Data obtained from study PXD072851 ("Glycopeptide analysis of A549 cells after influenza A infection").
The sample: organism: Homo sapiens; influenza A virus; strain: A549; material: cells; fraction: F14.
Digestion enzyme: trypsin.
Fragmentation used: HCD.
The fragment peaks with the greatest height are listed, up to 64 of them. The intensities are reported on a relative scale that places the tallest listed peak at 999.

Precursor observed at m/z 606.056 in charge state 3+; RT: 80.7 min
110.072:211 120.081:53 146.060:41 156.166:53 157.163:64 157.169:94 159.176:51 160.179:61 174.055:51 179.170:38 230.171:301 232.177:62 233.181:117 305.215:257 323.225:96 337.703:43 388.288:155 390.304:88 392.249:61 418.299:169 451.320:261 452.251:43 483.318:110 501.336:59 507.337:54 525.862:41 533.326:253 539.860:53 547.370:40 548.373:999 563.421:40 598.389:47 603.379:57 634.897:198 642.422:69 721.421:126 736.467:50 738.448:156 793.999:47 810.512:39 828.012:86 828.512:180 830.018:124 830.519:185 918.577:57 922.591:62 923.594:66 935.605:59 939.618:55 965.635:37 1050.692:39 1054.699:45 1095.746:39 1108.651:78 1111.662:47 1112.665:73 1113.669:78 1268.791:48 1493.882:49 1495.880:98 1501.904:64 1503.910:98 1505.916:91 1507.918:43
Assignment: [+304.2071]-IDK[+304.2071]IW[+3.9949]PK[+304.2071]
Match confidence: 0.50
Competing matches: [+304.2071]-LDK[+304.2071]IW[+3.9949]PK[+304.2071] (prob. 0.40)
I/L variants: identical fragment masses.
Fragment matches for the first candidate:
| m/z | ion |
|---|---|
| 451.320 | y1 |
| 548.373 | y2 |
| 738.448 | y3 |
| 642.422 | y5^2+ |
| 418.299 | b1 |
| 533.326 | b2 |
| 965.635 | b3 |
| 483.318 | b3^2+ |
| 539.860 | b4^2+ |
| 1268.791 | b5 |
| 634.897 | b5^2+ |
| 721.421 | y3-NH3 |
| 390.304 | a1 |
| 736.467 | int. K[+304.2071]IW[+3.9949] |
| 305.215 | whole tag |